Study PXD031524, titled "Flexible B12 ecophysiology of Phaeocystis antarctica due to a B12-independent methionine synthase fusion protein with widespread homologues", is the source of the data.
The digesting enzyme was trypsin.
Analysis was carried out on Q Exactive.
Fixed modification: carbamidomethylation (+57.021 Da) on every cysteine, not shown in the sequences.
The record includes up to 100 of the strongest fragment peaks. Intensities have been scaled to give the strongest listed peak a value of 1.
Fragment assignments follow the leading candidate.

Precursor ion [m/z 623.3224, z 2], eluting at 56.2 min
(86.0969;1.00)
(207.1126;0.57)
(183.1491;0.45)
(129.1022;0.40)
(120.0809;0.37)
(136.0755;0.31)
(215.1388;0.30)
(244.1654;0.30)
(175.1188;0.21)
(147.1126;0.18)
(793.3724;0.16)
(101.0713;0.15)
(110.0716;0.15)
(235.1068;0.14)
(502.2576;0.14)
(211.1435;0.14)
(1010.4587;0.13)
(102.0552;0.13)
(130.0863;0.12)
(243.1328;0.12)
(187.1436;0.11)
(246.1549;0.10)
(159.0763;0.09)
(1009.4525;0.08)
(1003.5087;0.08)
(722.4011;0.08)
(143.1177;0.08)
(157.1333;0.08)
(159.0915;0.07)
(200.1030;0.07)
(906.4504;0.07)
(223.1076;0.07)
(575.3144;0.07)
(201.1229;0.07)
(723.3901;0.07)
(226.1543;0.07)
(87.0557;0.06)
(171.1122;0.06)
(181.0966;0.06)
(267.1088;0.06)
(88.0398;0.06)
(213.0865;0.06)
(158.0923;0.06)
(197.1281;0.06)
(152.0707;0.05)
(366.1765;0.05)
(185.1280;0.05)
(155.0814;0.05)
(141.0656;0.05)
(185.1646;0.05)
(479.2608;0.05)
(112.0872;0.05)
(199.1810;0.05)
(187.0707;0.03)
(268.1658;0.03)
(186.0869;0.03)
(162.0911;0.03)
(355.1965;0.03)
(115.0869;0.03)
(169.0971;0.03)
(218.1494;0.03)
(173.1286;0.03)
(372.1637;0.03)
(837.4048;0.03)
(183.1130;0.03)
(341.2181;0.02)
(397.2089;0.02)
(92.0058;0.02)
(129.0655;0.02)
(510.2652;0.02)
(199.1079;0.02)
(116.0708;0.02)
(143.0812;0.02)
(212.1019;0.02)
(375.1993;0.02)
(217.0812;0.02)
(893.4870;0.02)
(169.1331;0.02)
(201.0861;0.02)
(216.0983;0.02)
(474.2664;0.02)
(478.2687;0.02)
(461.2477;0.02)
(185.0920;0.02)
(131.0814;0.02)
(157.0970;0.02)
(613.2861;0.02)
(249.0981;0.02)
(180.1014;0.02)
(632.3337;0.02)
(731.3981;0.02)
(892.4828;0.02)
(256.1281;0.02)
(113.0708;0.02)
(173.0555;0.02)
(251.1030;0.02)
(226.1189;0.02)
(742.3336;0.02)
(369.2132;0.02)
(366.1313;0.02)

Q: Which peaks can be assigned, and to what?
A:
* 147.11 = y1 +K
* 244.17 = y2 +P
* 478.27 = y4 +SF
* 793.37 = y7 +GEE
* 906.45 = y8 +L
* 1003.51 = y9 +P
* 502.26 = y9²⁺
* 243.13 = b2 +LE
* 129.10 = y1-H2O
* 130.09 = y1-NH3
* 226.15 = y2-H2O
* 837.40 = b8-H2O
* 215.14 = a2
* 268.17 = int. PLG
* 397.21 = int. EPLG
* 613.29 = int. PLGEES
* 86.10 = L/I immonium
* 102.06 = E immonium
* 120.08 = F immonium

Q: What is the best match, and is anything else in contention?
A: LEPLGEESFPK (very high, 99%)

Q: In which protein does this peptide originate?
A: Uncharacterized protein (PANT1444_LOCUS11641, A0A7S0EPU3), residues 149 to 159.